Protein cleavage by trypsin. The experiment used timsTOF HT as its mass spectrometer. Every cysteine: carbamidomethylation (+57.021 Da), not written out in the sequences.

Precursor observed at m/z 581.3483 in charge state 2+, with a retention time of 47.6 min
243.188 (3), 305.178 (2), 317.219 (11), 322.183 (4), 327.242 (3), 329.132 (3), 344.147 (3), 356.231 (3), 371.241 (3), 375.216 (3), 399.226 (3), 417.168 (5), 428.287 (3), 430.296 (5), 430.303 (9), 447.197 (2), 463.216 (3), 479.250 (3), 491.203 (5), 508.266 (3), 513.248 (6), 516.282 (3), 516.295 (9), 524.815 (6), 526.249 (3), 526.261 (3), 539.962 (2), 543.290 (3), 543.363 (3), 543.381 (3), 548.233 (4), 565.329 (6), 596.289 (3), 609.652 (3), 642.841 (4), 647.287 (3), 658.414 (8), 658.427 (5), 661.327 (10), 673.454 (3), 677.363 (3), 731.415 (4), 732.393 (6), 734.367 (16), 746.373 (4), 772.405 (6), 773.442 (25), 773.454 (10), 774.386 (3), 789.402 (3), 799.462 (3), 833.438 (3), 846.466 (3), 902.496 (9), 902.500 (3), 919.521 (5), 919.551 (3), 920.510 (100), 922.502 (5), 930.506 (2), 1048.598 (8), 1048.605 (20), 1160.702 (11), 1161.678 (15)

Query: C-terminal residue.
Lysine, i.e. K.

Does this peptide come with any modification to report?
Yes. Reportable: deamidation on N5.

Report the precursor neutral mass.
Multiplying (m/z − 1.00728) by 2 gives a neutral mass of 1160.682 Da.

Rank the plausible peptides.
LKFDN(+0.98)ILGLK [0.98]

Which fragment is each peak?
{"y3": 317.22, "internal DN(+0.98)I": 344.15, "b3-18": 371.24, "internal N(+0.98)ILG": 399.23, "y4": 430.30, "y9-17^2": 516.30, "y6": 658.41, "b6": 732.39, "y7": 773.44, "b8": 902.50, "y8": 920.51, "y9": 1048.61}

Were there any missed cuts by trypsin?
1 skipped, after K2.

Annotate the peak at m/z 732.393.
Identity of m/z 732.393: b6 - the first 6 residues (LKFDNI), charge 1+.

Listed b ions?
b6 and b8.

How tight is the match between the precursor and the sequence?
That is an error of +1.3 ppm, since the calculated m/z is 581.3475.